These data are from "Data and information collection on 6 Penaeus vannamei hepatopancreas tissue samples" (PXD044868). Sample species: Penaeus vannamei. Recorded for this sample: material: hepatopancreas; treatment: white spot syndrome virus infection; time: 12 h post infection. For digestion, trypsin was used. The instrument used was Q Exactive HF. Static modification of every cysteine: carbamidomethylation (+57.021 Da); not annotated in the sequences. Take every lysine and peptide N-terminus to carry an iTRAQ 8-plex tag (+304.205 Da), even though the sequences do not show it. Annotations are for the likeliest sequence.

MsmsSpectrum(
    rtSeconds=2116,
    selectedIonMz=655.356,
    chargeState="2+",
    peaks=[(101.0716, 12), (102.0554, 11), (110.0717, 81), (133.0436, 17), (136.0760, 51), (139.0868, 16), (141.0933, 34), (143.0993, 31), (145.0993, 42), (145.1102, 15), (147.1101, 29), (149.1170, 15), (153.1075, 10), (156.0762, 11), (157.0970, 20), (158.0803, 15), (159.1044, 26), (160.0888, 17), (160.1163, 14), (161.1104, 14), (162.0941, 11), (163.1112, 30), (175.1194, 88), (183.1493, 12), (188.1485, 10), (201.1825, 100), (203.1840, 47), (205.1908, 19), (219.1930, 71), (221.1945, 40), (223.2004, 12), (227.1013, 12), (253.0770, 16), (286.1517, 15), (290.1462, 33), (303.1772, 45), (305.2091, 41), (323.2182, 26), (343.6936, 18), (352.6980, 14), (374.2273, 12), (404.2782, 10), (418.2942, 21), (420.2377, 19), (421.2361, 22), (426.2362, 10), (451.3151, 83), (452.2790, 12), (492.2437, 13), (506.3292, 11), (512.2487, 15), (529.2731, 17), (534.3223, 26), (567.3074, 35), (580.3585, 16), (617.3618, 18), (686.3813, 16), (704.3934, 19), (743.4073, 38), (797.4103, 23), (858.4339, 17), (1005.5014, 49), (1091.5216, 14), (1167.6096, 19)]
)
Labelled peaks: 175.1194 -> y1 +R | 303.1772 -> y2 +Q | 529.2731 -> y4 +PE | 743.4073 -> y6 +LT | 858.4339 -> y7 +D | 452.2790 -> b1 +F | 567.3074 -> b2 +D | 286.1517 -> y2-NH3 | 512.2487 -> y4-NH3 | 101.0716 -> imm(Q) | 102.0554 -> imm(E)
Top candidate: FDLTPEQR
ID confidence: 98%
Other possibilities: none
PTMs: only the fixed ones | Chemical formula: C51[13C]7H92N15[15N]O18 | Intensity explained: 18% | Bond coverage: 5 of 7 | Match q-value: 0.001 | Protein match: Putative esterase E4-like (C7M84_022639, A0A423U668) | Location: 479-486 | Species: Penaeus vannamei | Precursor neutral mass: 1308.697 Da | Stretches of unproven order: L3-T4, P5-E6